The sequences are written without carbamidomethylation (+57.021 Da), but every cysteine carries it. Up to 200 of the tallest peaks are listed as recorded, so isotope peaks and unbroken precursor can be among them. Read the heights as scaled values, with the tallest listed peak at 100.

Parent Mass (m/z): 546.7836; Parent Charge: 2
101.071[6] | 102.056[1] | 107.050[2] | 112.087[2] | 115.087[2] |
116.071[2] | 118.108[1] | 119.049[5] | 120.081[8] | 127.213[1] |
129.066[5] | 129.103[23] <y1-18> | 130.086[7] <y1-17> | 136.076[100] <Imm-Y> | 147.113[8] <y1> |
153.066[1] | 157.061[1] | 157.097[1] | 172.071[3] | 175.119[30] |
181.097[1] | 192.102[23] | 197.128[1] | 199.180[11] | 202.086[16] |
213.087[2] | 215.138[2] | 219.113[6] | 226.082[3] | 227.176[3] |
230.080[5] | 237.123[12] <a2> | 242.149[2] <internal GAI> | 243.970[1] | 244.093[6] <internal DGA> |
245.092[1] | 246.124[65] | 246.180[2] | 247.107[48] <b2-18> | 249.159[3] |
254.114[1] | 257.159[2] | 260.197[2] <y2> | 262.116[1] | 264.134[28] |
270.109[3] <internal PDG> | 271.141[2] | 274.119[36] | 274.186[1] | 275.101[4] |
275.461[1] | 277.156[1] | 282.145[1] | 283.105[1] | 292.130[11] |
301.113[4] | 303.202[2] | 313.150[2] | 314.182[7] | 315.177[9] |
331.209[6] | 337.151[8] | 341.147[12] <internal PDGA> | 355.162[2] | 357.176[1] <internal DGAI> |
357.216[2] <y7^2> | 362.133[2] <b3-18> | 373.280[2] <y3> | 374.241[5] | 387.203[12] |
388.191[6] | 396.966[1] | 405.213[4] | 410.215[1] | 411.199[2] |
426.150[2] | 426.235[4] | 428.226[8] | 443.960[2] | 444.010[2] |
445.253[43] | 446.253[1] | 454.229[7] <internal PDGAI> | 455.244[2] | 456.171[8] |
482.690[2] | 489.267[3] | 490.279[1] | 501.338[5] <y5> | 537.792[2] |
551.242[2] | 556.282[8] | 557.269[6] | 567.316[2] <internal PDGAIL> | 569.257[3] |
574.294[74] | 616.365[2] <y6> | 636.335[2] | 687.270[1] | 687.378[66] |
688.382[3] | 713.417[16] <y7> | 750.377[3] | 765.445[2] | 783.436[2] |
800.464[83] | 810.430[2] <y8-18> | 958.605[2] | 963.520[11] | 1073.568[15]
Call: YTDPDGAILK, confident
Chemical formula: C49H77N11O17; Calculated mass: 1091.5499 Da; Precursor mass error: +2.5 ppm; Matched intensity: 26%; Bond coverage: 6 of 9; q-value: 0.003; From protein: D-alanine--D-alanine ligase (ddl, A0A0B7GXS3); Stretches of unproven order: Y1-D3, G6-A7
Further peaks fit a co-eluting peptide: QYLIENGVR, 2+, precursor 546.30. Ions: y1 at 175.119 | y2 at 274.186 | b2 at 292.130 | y3 at 331.209 | b3 at 405.213 | y4 at 445.253 | y5 at 574.294 | y6 at 687.378 | y7 at 800.464 | y8 at 963.520

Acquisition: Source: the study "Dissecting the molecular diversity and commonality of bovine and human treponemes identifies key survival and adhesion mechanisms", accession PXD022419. Sample conditions: material: cell pellet. Digestion protease: trypsin. Acquired on Q Exactive.